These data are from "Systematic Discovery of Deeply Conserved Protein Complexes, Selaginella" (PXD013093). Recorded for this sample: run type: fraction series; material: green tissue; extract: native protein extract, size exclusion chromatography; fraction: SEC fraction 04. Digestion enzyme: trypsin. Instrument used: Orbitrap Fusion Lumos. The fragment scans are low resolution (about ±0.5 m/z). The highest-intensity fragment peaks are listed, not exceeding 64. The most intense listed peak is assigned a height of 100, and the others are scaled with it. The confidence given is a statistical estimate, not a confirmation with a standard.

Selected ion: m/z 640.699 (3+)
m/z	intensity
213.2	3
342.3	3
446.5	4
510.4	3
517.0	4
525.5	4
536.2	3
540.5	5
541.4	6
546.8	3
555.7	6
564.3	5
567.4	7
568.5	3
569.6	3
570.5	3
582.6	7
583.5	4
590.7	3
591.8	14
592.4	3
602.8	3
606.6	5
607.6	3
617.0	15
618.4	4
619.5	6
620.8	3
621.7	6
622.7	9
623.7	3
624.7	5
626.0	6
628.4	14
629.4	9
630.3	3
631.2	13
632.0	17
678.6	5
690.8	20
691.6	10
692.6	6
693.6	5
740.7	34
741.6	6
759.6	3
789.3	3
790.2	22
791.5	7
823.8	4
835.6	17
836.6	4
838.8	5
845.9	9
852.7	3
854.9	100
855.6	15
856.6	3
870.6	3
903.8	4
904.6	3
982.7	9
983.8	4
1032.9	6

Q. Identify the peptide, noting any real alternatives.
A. {"LVEVVTNEHPSLLVDKK": "high, 99%"}

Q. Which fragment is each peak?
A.
690.8 y12++
740.7 y13++ +V
790.2 y14++ +V
854.9 y15++ +E
213.2 b2 +LV
342.3 b3 +E
845.9 y15-NH3++ or y15-H2O++

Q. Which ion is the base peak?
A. The ion y15++ accounts for m/z 854.9: the last 15 residues (EVVTNEHPSLLVDKK), charge 2+.

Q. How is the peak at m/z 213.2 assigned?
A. m/z: 213.2 | Ion: b2 | Description: the first 2 residues (LV), charge 1+